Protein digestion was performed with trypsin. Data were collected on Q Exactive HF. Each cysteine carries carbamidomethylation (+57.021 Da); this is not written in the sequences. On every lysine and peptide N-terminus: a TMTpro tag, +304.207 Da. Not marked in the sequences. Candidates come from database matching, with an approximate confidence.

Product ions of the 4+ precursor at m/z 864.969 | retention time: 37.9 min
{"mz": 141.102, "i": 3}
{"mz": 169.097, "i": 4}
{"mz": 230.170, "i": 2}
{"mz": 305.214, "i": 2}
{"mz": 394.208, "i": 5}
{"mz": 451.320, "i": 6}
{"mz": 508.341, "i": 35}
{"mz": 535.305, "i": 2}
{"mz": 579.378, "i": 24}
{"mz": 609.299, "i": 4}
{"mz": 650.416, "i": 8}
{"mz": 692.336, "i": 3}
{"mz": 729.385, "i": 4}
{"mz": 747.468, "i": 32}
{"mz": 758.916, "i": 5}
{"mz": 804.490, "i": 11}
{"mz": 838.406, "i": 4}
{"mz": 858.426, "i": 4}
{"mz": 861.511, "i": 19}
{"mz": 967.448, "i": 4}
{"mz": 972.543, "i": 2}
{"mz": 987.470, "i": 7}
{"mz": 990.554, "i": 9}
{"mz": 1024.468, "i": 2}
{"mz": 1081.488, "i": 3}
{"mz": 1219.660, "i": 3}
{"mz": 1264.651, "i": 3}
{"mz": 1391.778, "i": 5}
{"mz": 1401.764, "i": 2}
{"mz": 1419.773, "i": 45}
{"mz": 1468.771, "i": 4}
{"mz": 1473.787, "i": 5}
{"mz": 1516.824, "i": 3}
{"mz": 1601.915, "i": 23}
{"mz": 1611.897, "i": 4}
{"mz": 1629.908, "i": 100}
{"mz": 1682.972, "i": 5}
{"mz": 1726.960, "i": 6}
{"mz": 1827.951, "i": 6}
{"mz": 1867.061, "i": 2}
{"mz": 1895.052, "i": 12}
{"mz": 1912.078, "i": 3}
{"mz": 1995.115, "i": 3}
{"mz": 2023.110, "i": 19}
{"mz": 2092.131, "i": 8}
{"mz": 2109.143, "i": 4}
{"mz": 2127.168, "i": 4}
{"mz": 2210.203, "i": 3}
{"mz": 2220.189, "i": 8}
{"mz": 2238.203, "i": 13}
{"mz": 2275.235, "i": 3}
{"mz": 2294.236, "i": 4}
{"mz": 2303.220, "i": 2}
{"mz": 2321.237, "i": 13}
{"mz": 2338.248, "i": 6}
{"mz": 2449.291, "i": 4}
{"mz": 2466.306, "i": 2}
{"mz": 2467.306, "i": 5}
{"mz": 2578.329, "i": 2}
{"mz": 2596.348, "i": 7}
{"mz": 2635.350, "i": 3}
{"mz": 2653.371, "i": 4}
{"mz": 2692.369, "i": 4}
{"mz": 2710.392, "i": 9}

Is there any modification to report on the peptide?
No modifications to list.

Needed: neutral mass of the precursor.
The expression (m/z − 1.00728) × 4 evaluates to 3455.847 Da.

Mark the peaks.
internal PA-CO	141.102
internal PA	169.097
whole tag	305.214
internal PPAQ	394.208
y1	451.320
y2	508.341
b2	535.305
y3	579.378
internal PPAQSQ	609.299
y4	650.416
b4	729.385
y5	747.468
b8^2	758.916
y6	804.490
b5	858.426
y7	861.511
y8-H2O	972.543
b6	987.470
y8	990.554
y10	1219.660
a7	1391.778
b7-H2O	1401.764
b7	1419.773
b8	1516.824
a9	1601.915
b9-H2O	1611.897
b9	1629.908
b10	1726.960
y16	1827.951
a12	1867.061
b12	1895.052
a13	1995.115
b13	2023.110
b14-H2O	2092.131
a15	2210.203
b15-H2O	2220.189
b15	2238.203
b16-H2O	2321.237
b17-H2O	2449.291
b17	2467.306
b18-H2O	2578.329
b18	2596.348
b19-H2O	2635.350
b19	2653.371
b20-H2O	2692.369
b20	2710.392

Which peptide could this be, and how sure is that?
1. TEGHEEKPLPPAQSQTQEGGPAAGK: 0.99